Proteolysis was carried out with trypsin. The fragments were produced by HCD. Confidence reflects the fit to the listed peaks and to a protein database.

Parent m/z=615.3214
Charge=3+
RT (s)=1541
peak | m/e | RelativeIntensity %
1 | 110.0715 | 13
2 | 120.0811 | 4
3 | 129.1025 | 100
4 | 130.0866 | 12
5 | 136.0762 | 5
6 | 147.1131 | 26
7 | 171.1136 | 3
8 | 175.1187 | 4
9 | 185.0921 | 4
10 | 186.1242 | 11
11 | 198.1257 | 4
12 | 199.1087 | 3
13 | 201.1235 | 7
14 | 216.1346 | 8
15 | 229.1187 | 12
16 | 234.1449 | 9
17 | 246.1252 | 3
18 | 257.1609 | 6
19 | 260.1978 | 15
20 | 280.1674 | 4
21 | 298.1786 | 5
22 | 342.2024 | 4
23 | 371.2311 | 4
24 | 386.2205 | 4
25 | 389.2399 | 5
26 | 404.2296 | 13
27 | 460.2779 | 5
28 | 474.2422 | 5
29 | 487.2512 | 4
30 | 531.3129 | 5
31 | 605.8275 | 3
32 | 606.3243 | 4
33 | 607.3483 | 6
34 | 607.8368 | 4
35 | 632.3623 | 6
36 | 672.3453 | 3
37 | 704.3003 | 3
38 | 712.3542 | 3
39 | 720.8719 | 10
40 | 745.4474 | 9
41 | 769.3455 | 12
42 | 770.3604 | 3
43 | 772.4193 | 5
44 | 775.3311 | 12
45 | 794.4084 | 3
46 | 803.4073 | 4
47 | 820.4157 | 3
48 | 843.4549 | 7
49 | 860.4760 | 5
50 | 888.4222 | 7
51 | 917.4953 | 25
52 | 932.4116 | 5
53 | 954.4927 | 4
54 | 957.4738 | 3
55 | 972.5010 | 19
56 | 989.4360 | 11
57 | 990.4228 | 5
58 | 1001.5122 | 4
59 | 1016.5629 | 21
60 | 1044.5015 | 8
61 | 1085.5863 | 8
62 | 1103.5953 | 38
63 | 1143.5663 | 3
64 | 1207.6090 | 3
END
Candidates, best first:
1. AGKFPSLVSHQESLESK, secure, 99%
Monoisotopic mass: 1842.9476 Da; Error: -2.8 ppm; Explained intensity: 42%; Bonds covered: 9 of 16; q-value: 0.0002; Order taken from the database: A1-K3, S6-L7, Q11-E15
Peak assignments: y1 147.1131, y2 234.1449, y7 820.4157, y8 957.4738, y9 1044.5015, y10 1143.5663, y12^2 672.3453, y13^2 720.8719, y14^2 794.4084, b3 257.1609, b4 404.2296, y1-H2O 129.1025, y1-NH3 130.0866, y2-H2O 216.1346, y13-NH3^2 712.3542, b3-H2O^2 120.0811, b4-H2O 386.2205, b7-H2O^2 342.2024, internal PSL-H2O 280.1674, internal PSL 298.1786, immonium H 110.0715